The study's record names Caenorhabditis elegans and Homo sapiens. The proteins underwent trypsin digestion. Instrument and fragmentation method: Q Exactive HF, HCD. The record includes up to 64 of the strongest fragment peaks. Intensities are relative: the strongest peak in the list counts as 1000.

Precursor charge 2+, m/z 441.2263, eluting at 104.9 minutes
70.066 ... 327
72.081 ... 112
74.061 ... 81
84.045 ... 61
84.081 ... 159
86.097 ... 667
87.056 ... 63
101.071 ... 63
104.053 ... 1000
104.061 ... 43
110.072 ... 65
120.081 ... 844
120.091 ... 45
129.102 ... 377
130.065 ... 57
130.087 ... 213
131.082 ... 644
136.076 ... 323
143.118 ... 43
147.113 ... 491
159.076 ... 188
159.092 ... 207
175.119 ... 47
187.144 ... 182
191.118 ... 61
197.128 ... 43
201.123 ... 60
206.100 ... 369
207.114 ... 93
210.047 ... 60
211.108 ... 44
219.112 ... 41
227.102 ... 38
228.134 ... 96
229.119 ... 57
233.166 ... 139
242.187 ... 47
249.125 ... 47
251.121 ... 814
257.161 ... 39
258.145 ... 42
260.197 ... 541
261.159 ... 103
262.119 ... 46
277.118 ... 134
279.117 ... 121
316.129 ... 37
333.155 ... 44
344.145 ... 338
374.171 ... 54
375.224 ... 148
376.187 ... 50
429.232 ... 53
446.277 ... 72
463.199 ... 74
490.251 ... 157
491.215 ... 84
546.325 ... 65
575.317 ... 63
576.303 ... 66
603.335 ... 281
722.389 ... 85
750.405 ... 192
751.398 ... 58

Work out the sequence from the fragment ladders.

Precursor: m/z 441.2263; charge: 2+; neutral mass: 880.438 Da.

y series | from C-terminus | start H2O + H+ (19.018):
y1 147.113: +128.095 = K
y2 260.197: +113.084 = L/I
y3 375.224: +115.027 = D
y4 490.251: +115.027 = D
y5 603.335: +113.084 = L/I
y6 750.405: +147.070 = F
Subtracting the last y ion from MH+: 131.04 = M

MFLDDLK matches; calculated mass 880.436 Da. Caveat: nothing in these steps tells L from I.

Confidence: 99%
Fragment assignments:
* 84.081 = imm. K-NH3
* 86.097 = imm. L/I
* 104.053 = imm. M
* 120.081 = imm. F
* 129.102 = y1-H2O
* 130.087 = y1-NH3
* 147.113 = y1
* 201.123 = LD-CO internal
* 229.119 = LD internal
* 233.166 = FL-CO internal
* 242.187 = y2-H2O
* 251.121 = a2
* 260.197 = y2
* 261.159 = FL internal
* 279.117 = b2
* 344.145 = LDD internal
* 375.224 = y3
* 376.187 = FLD internal
* 490.251 = y4
* 491.215 = FLDD internal
* 603.335 = y5
* 750.405 = y6